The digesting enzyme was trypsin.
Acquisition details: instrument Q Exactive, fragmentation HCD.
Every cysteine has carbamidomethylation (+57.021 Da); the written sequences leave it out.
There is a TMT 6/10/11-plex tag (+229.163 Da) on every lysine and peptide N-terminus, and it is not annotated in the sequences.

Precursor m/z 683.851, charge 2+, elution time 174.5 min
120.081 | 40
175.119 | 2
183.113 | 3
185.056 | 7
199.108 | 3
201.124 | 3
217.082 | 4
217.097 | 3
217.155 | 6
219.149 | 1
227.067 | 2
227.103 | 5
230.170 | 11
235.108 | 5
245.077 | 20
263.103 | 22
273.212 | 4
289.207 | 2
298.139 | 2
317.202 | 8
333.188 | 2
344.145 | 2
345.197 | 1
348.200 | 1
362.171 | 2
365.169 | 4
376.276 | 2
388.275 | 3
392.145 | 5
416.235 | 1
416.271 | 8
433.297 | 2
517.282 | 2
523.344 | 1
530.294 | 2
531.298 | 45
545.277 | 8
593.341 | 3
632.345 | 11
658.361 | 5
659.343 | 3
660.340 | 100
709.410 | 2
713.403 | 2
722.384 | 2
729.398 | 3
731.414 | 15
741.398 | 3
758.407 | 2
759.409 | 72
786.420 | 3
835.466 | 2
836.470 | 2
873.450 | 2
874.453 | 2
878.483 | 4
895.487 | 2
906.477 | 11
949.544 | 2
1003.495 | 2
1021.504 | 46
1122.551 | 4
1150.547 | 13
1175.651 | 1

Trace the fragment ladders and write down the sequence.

From precursor m/z 683.851 and charge 2+, the neutral mass comes to 1365.687 Da.

Reading from the N-terminal end, the b series starts at a proton (1.007):
b1 317.202: +316.195 = S with the terminal +229.16
b2 416.271: +99.069 = V
b3 531.298: +115.027 = D
b4 660.340: +129.042 = E
b5 759.409: +99.069 = V
b6 906.477: +147.068 = F
b7 1021.504: +115.027 = D
b8 1150.547: +129.043 = E
Going from the last b ion to the whole peptide (MH+ minus water): 198.14 = perhaps V + V

Putting the steps together: SVDEVFDE{198.14}. This is not a full sequence.

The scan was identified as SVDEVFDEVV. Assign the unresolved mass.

The gap of 198.14 is VV, calculated 198.137.
Peptide mass: 1365.687 Da (calculated).

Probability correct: 0.99
Assignments: y2 217.155 | b1 317.202 | b2 416.271 | b3 531.298 | b4 660.340 | b5 759.409 | b6 906.477 | b7 1021.504 | b8 1150.547 | b5-H2O 741.398 | b7-H2O 1003.495 | a1 289.207 | a2 388.275 | a4 632.345 | a5 731.414 | a6 878.483 | a8 1122.551 | internal-DE-CO 217.082 | internal-DE-H2O 227.067 | internal-FD-CO 235.108 | internal-DE 245.077 | internal-FD 263.103 | internal-VDE 344.145 | internal-VFD 362.171 | internal-FDE 392.145 | Imm-F 120.081 | cleaved tag 230.170